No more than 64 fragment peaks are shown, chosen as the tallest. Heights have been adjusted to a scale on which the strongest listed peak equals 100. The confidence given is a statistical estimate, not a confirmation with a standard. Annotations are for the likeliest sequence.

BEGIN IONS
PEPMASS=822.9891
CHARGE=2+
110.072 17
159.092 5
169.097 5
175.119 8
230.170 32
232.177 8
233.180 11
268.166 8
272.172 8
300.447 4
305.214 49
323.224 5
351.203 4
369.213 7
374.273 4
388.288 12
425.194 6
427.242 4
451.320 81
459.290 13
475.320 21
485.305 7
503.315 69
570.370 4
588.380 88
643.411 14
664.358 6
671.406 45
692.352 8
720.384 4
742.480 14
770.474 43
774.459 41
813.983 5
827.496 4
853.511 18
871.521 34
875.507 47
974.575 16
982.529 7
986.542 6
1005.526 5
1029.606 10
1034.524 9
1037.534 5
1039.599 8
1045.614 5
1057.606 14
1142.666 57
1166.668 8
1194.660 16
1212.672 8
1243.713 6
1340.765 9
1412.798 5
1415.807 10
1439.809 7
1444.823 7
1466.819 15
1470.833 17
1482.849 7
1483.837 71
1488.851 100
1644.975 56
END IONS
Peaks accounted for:
110.072,immonium H
159.092,immonium W
169.097,internal PA
268.166,internal PAV
305.214,intact tag
369.213,internal TPAV
374.273,a1
425.194,internal TWH
451.320,y1
475.320,a2
485.305,b2-H2O
503.315,b2
570.370,y2-H2O
588.380,y2
643.411,a4
671.406,b4
692.352,internal PAVTWH
742.480,a5
770.474,b5
774.459,y3
813.983,p-H2O(2+)
853.511,b6-H2O
871.521,b6
875.507,y4
974.575,y5
1029.606,a7
1039.599,b7-H2O
1045.614,y6
1057.606,b7
1142.666,y7
1166.668,a8
1194.660,b8
1243.713,y8
1644.975,p
Ranking:
#1 [TMTpro]-PTPAVTWHK[TMTpro]: confident, 99%
Modifications: a TMTpro tag on the N-terminus and a TMTpro tag on K9
Elemental formula: C65[13C]14H123N15[15N]4O18
Calculated mass: 1643.9645 Da
Share of listed intensity explained: 67%
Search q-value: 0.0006
Organism: Homo sapiens
Observed mass: 1643.964 Da
Order not fixed by the main ion series: none

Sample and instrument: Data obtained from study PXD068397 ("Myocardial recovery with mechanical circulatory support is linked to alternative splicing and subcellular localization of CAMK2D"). Sample from Homo sapiens. Digest: trypsin. The mass spectrometer used for acquisition was Q Exactive HF-X. Note that fragments of known charge are reported as if singly charged.